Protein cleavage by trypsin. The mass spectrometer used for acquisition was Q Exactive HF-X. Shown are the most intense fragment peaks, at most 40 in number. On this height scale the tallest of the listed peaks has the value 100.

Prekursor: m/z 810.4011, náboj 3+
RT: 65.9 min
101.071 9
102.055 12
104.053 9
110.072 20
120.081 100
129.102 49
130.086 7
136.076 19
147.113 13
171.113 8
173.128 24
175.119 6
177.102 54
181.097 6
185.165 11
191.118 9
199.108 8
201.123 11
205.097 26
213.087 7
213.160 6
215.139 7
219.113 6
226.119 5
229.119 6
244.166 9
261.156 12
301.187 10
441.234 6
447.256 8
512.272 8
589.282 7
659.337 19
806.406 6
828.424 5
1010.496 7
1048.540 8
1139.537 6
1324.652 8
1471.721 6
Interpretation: GFEPTLEALFGKEGFFPDSVNK [99%]
Mass error: -5.6 ppm | Intensity explained: 70% | Observed mass: 2428.181 Da
Marked peaks:
102.055 immonium E
120.081 immonium F
129.102 y1-H2O
130.086 y1-NH3
147.113 y1
171.113 internal PT-CO
177.102 a2
181.097 internal PT-H2O
199.108 internal PT
205.097 b2
213.087 internal PD
215.139 internal TL
261.156 y2
441.234 internal EPTL
447.256 y4
512.272 internal PTLEA
659.337 y6
806.406 y7
828.424 y15^2
1010.496 y9
1048.540 y19^2
1139.537 y10
1324.652 y12
1471.721 y13